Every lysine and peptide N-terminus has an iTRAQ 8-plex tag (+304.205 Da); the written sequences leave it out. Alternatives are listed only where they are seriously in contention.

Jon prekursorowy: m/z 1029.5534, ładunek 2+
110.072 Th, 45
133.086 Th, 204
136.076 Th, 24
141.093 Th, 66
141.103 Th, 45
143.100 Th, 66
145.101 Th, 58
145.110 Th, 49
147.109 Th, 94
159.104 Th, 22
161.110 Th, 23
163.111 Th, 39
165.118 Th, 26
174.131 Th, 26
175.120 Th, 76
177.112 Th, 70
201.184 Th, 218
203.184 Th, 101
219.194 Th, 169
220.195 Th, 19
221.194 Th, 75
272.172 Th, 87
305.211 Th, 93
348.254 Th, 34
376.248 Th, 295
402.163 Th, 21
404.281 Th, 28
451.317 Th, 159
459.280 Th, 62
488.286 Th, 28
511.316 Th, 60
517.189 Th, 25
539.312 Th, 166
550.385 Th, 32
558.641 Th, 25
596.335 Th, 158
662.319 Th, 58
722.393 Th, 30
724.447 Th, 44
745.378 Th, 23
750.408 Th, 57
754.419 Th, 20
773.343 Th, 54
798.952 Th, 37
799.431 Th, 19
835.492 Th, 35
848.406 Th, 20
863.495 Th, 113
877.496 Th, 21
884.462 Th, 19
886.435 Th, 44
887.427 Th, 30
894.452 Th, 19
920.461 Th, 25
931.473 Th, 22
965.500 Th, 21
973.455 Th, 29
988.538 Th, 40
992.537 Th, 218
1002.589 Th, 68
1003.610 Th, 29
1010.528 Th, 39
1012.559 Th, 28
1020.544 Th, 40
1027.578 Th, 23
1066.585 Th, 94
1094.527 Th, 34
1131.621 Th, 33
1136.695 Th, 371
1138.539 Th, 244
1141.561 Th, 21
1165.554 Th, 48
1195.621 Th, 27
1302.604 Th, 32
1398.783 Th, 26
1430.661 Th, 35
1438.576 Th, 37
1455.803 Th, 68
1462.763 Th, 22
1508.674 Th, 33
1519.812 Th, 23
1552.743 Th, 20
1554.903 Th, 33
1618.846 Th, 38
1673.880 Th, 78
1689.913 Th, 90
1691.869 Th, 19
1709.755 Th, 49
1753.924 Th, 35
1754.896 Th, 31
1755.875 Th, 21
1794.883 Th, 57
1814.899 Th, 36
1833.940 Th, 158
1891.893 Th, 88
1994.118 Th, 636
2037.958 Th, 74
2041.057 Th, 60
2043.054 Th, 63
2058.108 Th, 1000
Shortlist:
1) AYGPGIEPTGNM[Oxidation]VK	0.98
Theoretical neutral mass: 2057.1077 Da
Backbone bonds with an ion: 8 of 13
From protein: Filamin-A (FLNA, P21333)
Residues: 286-299
Observed mass: 2057.092 Da
Peak assignments: 2058.11 -> p; 376.25 -> b(1); 992.54 -> b(7); 539.31 -> b(2); 451.32 -> y(1); 596.34 -> b(3); 863.50 -> b(6); 1066.59 -> y(7); 305.21 -> whole tag; 1002.59 -> y(7)-CH4SO; 1455.80 -> y(12)-CH4SO; 511.32 -> a(2); 750.41 -> b(5); 1020.54 -> p-H2O²⁺; 835.49 -> a(6); 348.25 -> a(1); 550.39 -> y(2); 1195.62 -> y(8); 1398.78 -> y(11)-CH4SO; 136.08 -> Imm-Y; 1519.81 -> y(12); 1462.76 -> y(11)

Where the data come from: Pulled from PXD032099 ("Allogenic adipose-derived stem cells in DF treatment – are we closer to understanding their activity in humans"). This one is from Homo sapiens. Sample details: material: wound scraping; clinical group: neuropathic diabetic foot ulcer. The digestion used trypsin. Instrument for these spectra: Q Exactive. Fragments with a clear isotope pattern were recalculated as singly charged ions.